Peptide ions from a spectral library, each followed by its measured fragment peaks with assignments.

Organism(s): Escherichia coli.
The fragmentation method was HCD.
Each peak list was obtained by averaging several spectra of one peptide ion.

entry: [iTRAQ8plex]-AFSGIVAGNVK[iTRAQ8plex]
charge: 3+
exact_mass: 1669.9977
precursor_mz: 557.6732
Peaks
101.072		139
102.056		193
110.073		735
127.051		70
129.067		81
129.103		107
136.077		201
139.088		153
141.094		114
141.104		165
143.101		195
143.119		102
145.101		244
145.111		114
147.110		212
149.118		153
153.110		226
157.099		106
158.082		71
159.093		96
159.105		80
160.089		95
161.112		160
162.096		90
163.099		326
163.112		183
165.119		124
166.103		355
171.115		126
172.073		113
175.120		193
186.125		99
201.185		693
203.185		182
205.192		219
219.195		569
221.196		157
223.202		172
243.111		117 = internal AGN
259.095		154
261.102		73
296.674		101
305.212		259 = tag ion
323.223		308
325.186		116
338.185		73
376.250		448 = b1
418.297		97
420.241		73
440.280		188
451.319		1000 = y1
523.321		154 = b2
550.389		135 = y2
600.314		74
610.354		101 = b3
629.353		101
649.363		159 = b4-H2O
667.375		960 = b4
704.428		73 = y4-NH3
721.456		192 = y4
752.465		203 = a5
780.460		693 = b5
792.496		139 = y5
879.526		125 = b6
END
Probability correct: 0.99

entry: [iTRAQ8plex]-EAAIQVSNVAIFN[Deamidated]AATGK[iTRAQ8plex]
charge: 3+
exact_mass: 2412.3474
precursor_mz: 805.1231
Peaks
101.072		334 = imm Q
102.056		182 = imm E
104.054		162
110.072		703
130.066		137
136.077		342
139.087		283
141.094		211
141.103		264
143.101		374
145.101		406
145.111		219
147.109		382
149.117		277
157.098		194
159.092		261
161.111		175
162.095		141
163.099		253
163.112		210
165.119		177
166.103		459
175.120		378
188.112		133
197.130		138
199.109		137
201.184		1000
202.083		176
203.185		302
205.192		372
219.195		915
221.195		255
223.202		321
227.104		138
255.087		139
259.094		448
301.152		206 = internal VSN
305.211		483 = tag ion
323.222		439
345.211		353
376.248		132
404.280		217
409.241		356
418.296		263
434.255		286 = b1
451.318		683 = y1
458.776		575
493.288		208
502.290		151
505.291		195 = b2
508.341		508 = y2
550.307		173
576.330		757 = b3
608.848		937
680.428		408 = y4
689.416		676 = b4
817.475		905 = b5
866.492		413 = y6
916.542		332 = b6
985.558		139 = b7-H2O
1013.559		426 = y7
1117.620		340 = b8
1216.684		133 = b9
1287.716		202 = b10
END
Probability correct: 0.99

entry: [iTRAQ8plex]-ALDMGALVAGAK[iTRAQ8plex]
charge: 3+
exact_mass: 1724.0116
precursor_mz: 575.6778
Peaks
101.072		106 = internal GA-CO
102.056		141
103.055		51
104.054		331 = imm M
129.067		70 = internal GA
129.103		52
139.088		78
141.094		73
141.103		60
143.100		101
143.119		58 = internal VA-CO
145.101		152
145.111		76
147.110		125
149.117		100
163.112		52
165.103		54
166.103		50
171.114		72 = internal VA
183.150		134
185.166		75
201.184		401
203.185		130
205.192		151
211.145		90
219.195		418
221.196		106
223.202		161
233.097		61
259.093		52
281.187		68
305.211		160 = tag ion
324.179		91
340.189		106
361.192		55
368.205		64
376.248		204 = b1
396.716		207
419.256		392
432.233		120
451.318		630 = y1
468.276		70
489.335		103 = b2
522.300		87
522.358		120 = y2
549.294		50
550.297		589
561.366		70 = y3-H2O
562.352		162 = y3-NH3
579.378		642 = y3
604.362		440 = b3
650.415		427 = y4
726.447		118
735.404		77 = b4
749.486		104 = y5
760.435		131
793.427		173
835.467		139 = a6
862.454		58
863.463		1000 = b6
889.480		316
948.553		51 = a7
976.548		349 = b7
1002.563		79
END
Probability correct: 0.99